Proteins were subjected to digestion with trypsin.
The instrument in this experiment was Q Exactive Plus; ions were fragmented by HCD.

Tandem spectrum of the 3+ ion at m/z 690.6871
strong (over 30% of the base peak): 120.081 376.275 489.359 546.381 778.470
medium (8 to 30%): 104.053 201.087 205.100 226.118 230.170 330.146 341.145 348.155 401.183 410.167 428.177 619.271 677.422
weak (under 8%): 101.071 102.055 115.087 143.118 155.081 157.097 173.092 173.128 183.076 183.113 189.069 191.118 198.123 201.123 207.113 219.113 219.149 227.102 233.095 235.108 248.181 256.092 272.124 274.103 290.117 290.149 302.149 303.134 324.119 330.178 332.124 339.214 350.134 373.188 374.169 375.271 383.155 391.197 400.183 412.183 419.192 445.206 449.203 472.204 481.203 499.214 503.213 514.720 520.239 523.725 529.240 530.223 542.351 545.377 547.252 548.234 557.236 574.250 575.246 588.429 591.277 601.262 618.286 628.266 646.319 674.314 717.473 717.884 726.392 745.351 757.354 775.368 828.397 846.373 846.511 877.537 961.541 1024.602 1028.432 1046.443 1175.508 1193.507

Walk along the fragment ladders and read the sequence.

In neutral form, the 3+ precursor at m/z 690.6871 has a mass of 2069.039 Da.

y series, reading in from the C-terminus, initial value water plus a proton (19.018):
y1 376.275: +357.257 = K(+229.16)
y2 489.359: +113.084 = L/I
y3 546.381: +57.022 = G
y4 677.422: +131.041 = M
y5 778.470: +101.048 = T
y6 877.537: +99.067 = V
y7 1024.602: +147.065 = F
Gap from the last y ion to MH+: 1045.44 = a gap, not read here

The b ladder begins at 1.007 (a proton) and is read from the N-terminus:
b2 201.087: +200.080 = a gap that could be A + E
b3 348.155: +147.068 = F
b4 419.192: +71.037 = A
b5 548.234: +129.042 = E
b6 619.271: +71.037 = A
b 1046.443: +427.172 = a gap, not read here
b 1193.507: +147.064 = F

These singly charged ions give only part of the sequence: <gap 200.080>FAEA<gap 427.172>FVTMGLK[TMT6plex]. I and L are not distinguished.

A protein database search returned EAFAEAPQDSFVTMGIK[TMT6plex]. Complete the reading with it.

200.080: EA, 200.080 by calculation
427.172: PQDS, 427.170 by calculation
The whole peptide comes to 2069.034 Da, against 2069.039 measured.

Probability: 0.99
Explained peaks:
- y1+, 376.275
- y2+, 489.359
- y3+, 546.381
- y4+, 677.422
- y4++, 339.214
- y5+, 778.470
- y6+, 877.537
- y7+, 1024.602
- y11++, 726.392
- b2+, 201.087
- b3+, 348.155
- b4+, 419.192
- b5+, 548.234
- b6+, 619.271
- b10+, 1046.443
- b11+, 1193.507
- y11-NH3++, 717.884
- b2-H2O+, 183.076
- b3-H2O+, 330.146
- b4-H2O+, 401.183
- b5-H2O+, 530.223
- b6-H2O+, 601.262
- b10-H2O+, 1028.432
- b11-H2O+, 1175.508
- a1+, 102.055
- a2+, 173.092
- a4+, 391.197
- a5+, 520.239
- a6+, 591.277
- int. VT-CO, 173.128
- int. VT-H2O, 183.113
- int. MG, 189.069
- int. AF-CO, 191.118
- int. PQ-CO, 198.123
- int. VT, 201.123
- int. TM-CO, 205.100
- int. SF-CO, 207.113
- int. AF, 219.113
- int. PQ, 226.118
- int. TM, 233.095
- int. SF, 235.108
- int. AEA, 272.124
- int. TMG, 290.117
- int. AFA, 290.149
- int. DSF-H2O, 332.124
- int. PQD, 341.145
- int. DSF, 350.134
- int. APQD, 412.183
- int. PQDS, 428.177
- int. DSFV, 449.203
- int. PQDSF, 575.246
- int. PQDSFV, 674.314
- imm(Q), 101.071
- imm(M), 104.053
- imm(F), 120.081
- cleaved tag, 230.170